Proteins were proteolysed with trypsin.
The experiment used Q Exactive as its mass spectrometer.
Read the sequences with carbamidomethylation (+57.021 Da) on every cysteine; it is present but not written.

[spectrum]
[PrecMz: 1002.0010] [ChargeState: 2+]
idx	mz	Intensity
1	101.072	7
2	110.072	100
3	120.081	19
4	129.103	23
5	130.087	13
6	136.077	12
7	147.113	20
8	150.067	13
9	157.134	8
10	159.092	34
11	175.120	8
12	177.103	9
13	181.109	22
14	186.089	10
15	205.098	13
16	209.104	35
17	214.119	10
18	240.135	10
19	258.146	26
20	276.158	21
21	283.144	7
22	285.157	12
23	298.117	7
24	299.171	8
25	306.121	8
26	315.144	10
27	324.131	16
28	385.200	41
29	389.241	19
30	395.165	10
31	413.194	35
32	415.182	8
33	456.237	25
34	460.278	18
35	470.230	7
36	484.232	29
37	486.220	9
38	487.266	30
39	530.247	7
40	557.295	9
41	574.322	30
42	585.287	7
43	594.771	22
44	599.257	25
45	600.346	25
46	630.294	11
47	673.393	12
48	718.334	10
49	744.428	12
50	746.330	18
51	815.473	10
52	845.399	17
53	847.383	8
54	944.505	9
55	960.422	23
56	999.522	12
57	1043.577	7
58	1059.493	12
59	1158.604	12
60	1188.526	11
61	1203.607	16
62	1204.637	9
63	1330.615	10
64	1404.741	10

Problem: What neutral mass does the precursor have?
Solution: 2001.987 Da, from (m/z − 1.00728) × 2.

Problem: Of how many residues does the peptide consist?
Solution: 19 residues long.

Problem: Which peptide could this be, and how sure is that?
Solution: GFAHADFVDVEAAVNALEK
Estimated probability: 99%

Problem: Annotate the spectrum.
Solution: 110.072: immonium H | 120.081: immonium F | 129.103: y1-H2O+ | 130.087: y1-NH3+ | 147.113: y1+ | 177.103: a2+ | 181.109: internal AH-CO | 186.089: internal NA | 205.098: b2+ | 209.104: internal AH | 214.119: internal VN | 258.146: y2-H2O+ | 276.158: y2+ | 285.157: internal AVN | 299.171: internal NAL | 324.131: internal HAD | 385.200: a4+ | 389.241: y3+ | 413.194: b4+ | 415.182: internal DVEA | 456.237: a5+ | 460.278: y4+ | 484.232: b5+ | 530.247: b10++ | 557.295: y5-NH3+ | 574.322: y5+ | 594.771: b11++ | 599.257: b6+ | 630.294: b12++ | 673.393: y6+ | 718.334: a7+ | 744.428: y7+ | 746.330: b7+ | 815.473: y8+ | 845.399: b8+ | 944.505: y9+ | 960.422: b9+ | 1043.577: y10+ | 1059.493: b10+ | 1158.604: y11+ | 1188.526: b11+ | 1330.615: b13+ | 1404.741: y13+

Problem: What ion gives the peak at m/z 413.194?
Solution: m/z 413.194 is due to b4+, that is, the first 4 residues (GFAH), charge 1+.

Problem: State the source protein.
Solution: Nucleic acid-binding protein (NCU16466, V5IRR9), residues 220 to 238.

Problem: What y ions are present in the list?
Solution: y1, y2, y3, y4, y5, y6, y7, y8, y9, y10, y11 and y13.